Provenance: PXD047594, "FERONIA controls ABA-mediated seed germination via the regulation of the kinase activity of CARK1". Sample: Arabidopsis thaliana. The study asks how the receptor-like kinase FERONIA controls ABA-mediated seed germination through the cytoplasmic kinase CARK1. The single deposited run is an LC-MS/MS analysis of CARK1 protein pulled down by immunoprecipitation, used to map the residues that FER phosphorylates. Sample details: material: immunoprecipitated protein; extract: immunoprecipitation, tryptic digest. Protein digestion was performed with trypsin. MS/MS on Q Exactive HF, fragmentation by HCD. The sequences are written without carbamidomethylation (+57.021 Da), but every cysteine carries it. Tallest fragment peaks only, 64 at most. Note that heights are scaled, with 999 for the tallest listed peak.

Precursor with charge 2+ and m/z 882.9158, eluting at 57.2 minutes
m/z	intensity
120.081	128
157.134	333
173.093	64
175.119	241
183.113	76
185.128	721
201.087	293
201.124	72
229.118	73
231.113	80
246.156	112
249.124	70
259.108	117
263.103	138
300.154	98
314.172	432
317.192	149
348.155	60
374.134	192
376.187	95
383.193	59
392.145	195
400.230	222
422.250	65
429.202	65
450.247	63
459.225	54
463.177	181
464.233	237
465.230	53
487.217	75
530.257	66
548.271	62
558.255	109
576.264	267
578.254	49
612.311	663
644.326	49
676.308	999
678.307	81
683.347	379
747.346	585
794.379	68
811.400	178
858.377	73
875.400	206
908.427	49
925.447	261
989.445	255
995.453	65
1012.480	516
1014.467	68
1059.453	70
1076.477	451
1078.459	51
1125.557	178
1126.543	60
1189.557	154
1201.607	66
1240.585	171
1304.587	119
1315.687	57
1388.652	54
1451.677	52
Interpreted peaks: nothing assigned
Proposed peptide: no reliable match